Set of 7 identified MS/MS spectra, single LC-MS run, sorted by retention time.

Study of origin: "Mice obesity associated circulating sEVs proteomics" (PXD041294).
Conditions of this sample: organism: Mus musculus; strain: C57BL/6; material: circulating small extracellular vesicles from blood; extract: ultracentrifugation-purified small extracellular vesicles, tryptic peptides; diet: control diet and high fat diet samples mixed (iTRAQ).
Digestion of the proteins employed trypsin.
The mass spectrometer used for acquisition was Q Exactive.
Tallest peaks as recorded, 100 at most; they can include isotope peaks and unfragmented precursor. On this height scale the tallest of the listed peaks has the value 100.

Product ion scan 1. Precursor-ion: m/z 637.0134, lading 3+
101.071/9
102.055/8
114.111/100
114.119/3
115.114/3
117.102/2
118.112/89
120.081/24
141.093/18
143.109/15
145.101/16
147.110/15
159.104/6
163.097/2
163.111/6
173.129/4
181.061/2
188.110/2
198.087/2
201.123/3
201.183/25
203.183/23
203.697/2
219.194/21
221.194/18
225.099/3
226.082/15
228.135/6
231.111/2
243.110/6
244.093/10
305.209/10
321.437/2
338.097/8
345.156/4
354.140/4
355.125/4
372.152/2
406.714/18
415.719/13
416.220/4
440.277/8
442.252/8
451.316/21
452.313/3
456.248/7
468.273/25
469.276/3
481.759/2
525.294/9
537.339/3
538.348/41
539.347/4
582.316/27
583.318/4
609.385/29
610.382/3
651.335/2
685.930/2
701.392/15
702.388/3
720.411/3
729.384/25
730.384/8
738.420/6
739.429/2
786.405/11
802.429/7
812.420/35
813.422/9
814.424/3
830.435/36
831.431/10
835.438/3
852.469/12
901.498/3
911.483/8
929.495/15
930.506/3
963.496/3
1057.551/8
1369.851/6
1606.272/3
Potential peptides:
* [iTRAQ8plex]-YGGFTVQNEASK[iTRAQ8plex]: 0.99
Mods: an iTRAQ 8-plex tag on the N-terminus and an iTRAQ 8-plex tag on K12
Precursor mass error: -1.0 ppm
Share of listed intensity explained: 67%
Bonds covered: 11 of 11
Observed mass: 1908.018 Da
Specificity: one end was not made by the enzyme
Stretches of unproven order: none
Matched peaks:
Imm-Q 101.07
Imm-E 102.06
reporter 114.11
reporter 114.12
reporter 115.11
reporter 117.10
reporter 118.11
int TV-CO 173.13
int TV 201.12
int NE-H2O 226.08
int VQ 228.14
int NE 244.09
whole tag 305.21
int QNE-H2O 354.14
int QNE 372.15
a1 440.28
y1 451.32
b1 468.27
b1+i 469.28
y6-H2O²⁺ 481.76
b2 525.29
y2 538.35
y2+i 539.35
b3 582.32
b3+i 583.32
y3 609.39
a4 701.39
y4-H2O 720.41
b4 729.38
b4+i 730.38
y4 738.42
y4+i 739.43
b5-H2O 812.42
b5-H2O+i 813.42
b5-H2O+2i 814.42
b5 830.44
b5+i 831.43
y5-NH3 835.44
y5 852.47
a6 901.50
b6-H2O 911.48
b6 929.50
b6+i 930.51
y6-NH3 963.50
b7 1057.55

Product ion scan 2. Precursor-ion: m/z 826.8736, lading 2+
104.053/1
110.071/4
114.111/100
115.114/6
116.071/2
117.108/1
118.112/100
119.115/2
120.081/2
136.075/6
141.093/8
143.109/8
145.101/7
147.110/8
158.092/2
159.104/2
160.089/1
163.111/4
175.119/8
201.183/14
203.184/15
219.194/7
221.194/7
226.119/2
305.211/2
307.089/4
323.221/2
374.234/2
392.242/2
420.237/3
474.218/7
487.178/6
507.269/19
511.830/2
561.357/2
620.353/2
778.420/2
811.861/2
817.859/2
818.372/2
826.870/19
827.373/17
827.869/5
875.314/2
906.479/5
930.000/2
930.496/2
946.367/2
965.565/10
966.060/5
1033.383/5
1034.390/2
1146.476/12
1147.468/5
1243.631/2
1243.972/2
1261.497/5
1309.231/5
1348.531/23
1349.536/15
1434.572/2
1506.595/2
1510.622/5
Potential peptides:
* [+304.2054]-SDISAQMEYC[+45.9877]R: 0.90
Observed mass: 1651.733 Da
Matched peaks:
Imm-M 104.05
reporter 114.11
reporter 115.11
reporter 117.11
reporter 118.11
reporter 119.12
Imm-Y 136.08
y1-NH3 158.09
y1 175.12
whole tag 305.21
y2-NH3 307.09
b1 392.24
y3 487.18
b2 507.27
b3 620.35
b5 778.42
precursor-H2O²⁺ 817.86
precursor²⁺ 826.87
precursor²⁺+i 827.37
precursor²⁺+2i 827.87
y6 875.31
b6 906.48
y7 946.37
y8 1033.38
y8+i 1034.39
y9 1146.48
y10 1261.50

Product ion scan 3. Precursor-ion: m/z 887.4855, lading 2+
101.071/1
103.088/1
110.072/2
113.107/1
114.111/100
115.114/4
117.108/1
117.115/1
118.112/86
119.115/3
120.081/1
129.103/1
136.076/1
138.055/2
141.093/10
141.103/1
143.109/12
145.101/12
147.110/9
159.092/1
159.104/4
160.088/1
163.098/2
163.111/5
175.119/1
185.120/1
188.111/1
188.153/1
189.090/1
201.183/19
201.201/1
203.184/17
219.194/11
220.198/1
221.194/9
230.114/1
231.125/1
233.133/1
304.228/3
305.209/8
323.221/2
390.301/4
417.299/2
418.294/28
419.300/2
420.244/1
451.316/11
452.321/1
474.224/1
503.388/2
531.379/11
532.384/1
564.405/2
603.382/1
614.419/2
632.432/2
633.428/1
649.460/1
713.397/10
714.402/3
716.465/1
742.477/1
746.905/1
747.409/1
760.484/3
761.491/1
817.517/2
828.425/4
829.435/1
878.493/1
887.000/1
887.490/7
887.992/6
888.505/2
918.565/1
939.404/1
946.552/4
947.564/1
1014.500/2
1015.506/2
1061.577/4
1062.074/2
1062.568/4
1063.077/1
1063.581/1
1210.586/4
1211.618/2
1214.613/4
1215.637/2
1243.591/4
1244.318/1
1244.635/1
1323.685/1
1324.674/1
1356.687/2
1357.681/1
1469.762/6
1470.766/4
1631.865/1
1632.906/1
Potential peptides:
* [+304.2054]-LITQGEN[+0.9840]C[+45.9877]IK[+304.2054]: 0.90
Observed mass: 1772.956 Da
Matched peaks:
Imm-Q 101.07
reporter 113.11
reporter 114.11
reporter 115.11
reporter 117.11
reporter 117.12
reporter 118.11
reporter 119.12
a1 390.30
b1 418.29
b1+i 419.30
y1 451.32
y1+i 452.32
a2 503.39
b2 531.38
b2+i 532.38
y2 564.41
b3-H2O 614.42
b3 632.43
y3 713.40
y3+i 714.40
b4-H2O 742.48
b4 760.48
b4+i 761.49
b5 817.52
y4 828.43
y4+i 829.44
precursor-H2O²⁺ 878.49
precursor²⁺ 887.49
precursor²⁺+i 887.99
b6 946.55
y6 1014.50
y6+i 1015.51
b7 1061.58
b8 1210.59
y8 1243.59
b9 1323.69
y9 1356.69
y9+i 1357.68

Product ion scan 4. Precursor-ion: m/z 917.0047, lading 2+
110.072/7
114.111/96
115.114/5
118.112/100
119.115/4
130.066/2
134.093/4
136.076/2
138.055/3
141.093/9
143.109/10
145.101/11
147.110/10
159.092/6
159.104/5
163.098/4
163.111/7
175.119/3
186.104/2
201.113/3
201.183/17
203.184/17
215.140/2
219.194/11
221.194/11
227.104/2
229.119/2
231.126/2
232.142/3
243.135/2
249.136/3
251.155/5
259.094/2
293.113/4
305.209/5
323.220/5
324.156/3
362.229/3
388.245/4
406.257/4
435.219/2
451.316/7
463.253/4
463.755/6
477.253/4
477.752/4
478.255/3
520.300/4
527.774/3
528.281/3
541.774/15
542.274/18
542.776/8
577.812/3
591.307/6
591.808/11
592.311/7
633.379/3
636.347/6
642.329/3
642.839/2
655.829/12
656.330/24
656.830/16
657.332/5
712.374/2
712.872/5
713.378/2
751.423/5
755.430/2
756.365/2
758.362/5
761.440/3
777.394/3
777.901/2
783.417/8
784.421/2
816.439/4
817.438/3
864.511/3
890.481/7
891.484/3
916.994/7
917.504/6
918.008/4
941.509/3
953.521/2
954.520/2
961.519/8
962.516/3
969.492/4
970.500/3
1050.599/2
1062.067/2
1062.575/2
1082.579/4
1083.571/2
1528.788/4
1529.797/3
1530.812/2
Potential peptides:
* [iTRAQ8plex]-TTEFWLGNEK[iTRAQ8plex]: 0.90
Mods: an iTRAQ 8-plex tag on the N-terminus and an iTRAQ 8-plex tag on K10
Precursor mass error: +1.0 ppm
Share of listed intensity explained: 37%
Bonds covered: 6 of 9
Observed mass: 1831.995 Da
Specificity: one end was not made by the enzyme
Stretches of unproven order: T2-E3, G7-E9
Matched peaks:
reporter 114.11
reporter 115.11
reporter 118.11
reporter 119.12
Imm-W 159.09
b1 406.26
y1 451.32
b3 636.35
y4 751.42
b4 783.42
b4+i 784.42
y5 864.51
b5 969.49
b5+i 970.50
y6 1050.60
b6 1082.58

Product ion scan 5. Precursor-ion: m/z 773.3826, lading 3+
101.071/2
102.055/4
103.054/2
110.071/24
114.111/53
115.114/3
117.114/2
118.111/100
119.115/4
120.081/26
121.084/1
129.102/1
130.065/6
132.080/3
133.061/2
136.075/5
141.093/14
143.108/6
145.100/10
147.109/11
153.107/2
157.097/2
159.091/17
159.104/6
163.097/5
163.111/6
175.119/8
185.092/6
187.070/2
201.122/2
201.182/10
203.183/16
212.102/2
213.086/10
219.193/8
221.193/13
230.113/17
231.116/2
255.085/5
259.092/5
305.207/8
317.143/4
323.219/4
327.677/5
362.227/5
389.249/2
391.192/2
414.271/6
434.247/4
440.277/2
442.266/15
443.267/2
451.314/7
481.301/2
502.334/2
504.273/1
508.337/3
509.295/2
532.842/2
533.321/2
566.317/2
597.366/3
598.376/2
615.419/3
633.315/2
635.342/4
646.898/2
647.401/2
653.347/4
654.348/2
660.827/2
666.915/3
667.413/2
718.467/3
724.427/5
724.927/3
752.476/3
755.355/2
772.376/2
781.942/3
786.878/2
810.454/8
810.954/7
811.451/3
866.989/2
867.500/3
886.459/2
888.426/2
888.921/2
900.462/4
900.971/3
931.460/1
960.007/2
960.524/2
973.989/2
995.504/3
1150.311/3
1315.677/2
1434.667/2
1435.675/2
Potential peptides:
* [iTRAQ8plex]-HPDLSGFFDNHFGLISPN: 0.99
Mods: an iTRAQ 8-plex tag on the N-terminus
Precursor mass error: -7.5 ppm
Share of listed intensity explained: 43%
Bonds covered: 8 of 17
Observed mass: 2317.126 Da
Specificity: one end was not made by the enzyme
Stretches of unproven order: P2-D3, L4-D9, H11-G13
Matched peaks:
Imm-H 110.07
reporter 114.11
reporter 115.11
reporter 117.11
reporter 118.11
reporter 119.12
y1 133.06
y2-H2O 212.10
y2-NH3 213.09
y2 230.11
y2+i 231.12
y3 317.14
b3²⁺ 327.68
a1 414.27
b1 442.27
b1+i 443.27
b9²⁺ 660.83
b13²⁺ 888.43
b13²⁺+i 888.92
b10 1434.67
b10+i 1435.68

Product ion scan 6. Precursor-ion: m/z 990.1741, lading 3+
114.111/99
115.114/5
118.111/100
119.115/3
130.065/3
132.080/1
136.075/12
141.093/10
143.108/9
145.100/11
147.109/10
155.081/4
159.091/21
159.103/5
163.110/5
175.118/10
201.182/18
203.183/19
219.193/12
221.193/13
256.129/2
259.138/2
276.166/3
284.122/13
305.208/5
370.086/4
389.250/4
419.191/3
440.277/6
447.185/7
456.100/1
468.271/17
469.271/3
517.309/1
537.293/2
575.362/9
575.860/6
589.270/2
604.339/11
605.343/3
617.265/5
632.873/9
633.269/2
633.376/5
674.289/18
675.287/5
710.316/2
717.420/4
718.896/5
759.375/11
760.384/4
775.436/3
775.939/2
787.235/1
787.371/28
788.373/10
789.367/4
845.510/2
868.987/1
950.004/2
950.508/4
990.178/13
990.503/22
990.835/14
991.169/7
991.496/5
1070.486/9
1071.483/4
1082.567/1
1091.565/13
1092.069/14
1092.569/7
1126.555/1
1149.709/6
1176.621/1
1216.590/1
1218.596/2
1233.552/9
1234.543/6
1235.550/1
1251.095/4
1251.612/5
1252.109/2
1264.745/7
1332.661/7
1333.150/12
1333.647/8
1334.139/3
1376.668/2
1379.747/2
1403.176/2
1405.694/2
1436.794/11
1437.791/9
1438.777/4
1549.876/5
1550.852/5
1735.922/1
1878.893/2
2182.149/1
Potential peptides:
* [+304.2054]-YC[+45.9877]GLPGEYWLGN[+0.9840]DK[+304.2054]ISQLTR: 0.90
Observed mass: 2967.500 Da
Matched peaks:
reporter 114.11
reporter 115.11
reporter 118.11
reporter 119.12
Imm-Y 136.08
int PG 155.08
Imm-W 159.09
y1 175.12
y2-NH3 259.14
y2 276.17
int PGE 284.12
whole tag 305.21
y3 389.25
a1 440.28
int PGEY 447.19
b1 468.27
b1+i 469.27
y4 517.31
y7²⁺ 575.36
y7²⁺+i 575.86
a2 589.27
y5 604.34
y5+i 605.34
b2 617.27
y8²⁺ 632.87
y8²⁺+i 633.38
b3 674.29
b3+i 675.29
y6 717.42
y10²⁺ 718.90
a4 759.38
a4+i 760.38
y11²⁺ 775.44
y11²⁺+i 775.94
b4 787.37
b4+i 788.37
y13²⁺ 950.00
y13²⁺+i 950.51
b7 1070.49
b7+i 1071.48
y16-H2O²⁺ 1082.57
y16²⁺ 1091.57
y16²⁺+i 1092.07
y16²⁺+2i 1092.57
b14²⁺ 1126.56
y7 1149.71
y18²⁺ 1176.62
b8 1233.55
y19²⁺ 1251.10
y8 1264.75
y9 1379.75
y10 1436.79
y10+i 1437.79
y11 1549.88
y12 1735.92
y16 2182.15

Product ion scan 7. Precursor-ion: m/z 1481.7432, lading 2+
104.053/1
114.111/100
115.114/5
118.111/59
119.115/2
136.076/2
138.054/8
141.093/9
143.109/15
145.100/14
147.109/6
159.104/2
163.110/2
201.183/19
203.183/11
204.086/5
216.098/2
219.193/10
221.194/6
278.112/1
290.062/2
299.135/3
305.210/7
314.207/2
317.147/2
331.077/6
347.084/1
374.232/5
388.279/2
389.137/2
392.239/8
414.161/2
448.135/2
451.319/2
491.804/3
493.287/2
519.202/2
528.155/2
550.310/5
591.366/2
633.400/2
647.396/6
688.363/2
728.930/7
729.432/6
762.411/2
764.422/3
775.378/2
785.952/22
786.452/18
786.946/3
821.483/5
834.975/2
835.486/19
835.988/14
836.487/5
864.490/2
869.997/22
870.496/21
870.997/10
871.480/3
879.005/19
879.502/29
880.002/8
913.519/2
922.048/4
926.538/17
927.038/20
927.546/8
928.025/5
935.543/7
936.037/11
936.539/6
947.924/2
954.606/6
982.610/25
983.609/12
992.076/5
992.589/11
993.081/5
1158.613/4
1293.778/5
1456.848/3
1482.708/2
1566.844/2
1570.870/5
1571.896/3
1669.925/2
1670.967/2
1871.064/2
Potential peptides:
* [+304.2054]-STGK[+304.2054]PTLYNVSLIMSDTGGTC[+45.9877]Y: 0.90
Observed mass: 2961.472 Da
Matched peaks:
Imm-M 104.05
reporter 114.11
reporter 115.11
reporter 118.11
reporter 119.12
Imm-Y 136.08
int TGG 216.10
whole tag 305.21
int SLI 314.21
y2 331.08
b1 392.24
b2 493.29
y5-H2O 528.16
b3 550.31
int PTLYNV 688.36
b11-H2O²⁺ 870.00
b11-H2O²⁺+i 870.50
b11-H2O²⁺+2i 871.00
b11²⁺ 879.01
b11²⁺+i 879.50
b11²⁺+2i 880.00
b12-H2O²⁺ 926.54
b12-H2O²⁺+i 927.04
b12-H2O²⁺+2i 927.55
b12²⁺ 935.54
b12²⁺+i 936.04
b12²⁺+2i 936.54
a4 954.61
b4 982.61
b4+i 983.61
b13²⁺ 992.08
b16²⁺ 1158.61
b7 1293.78
b8 1456.85
b9 1570.87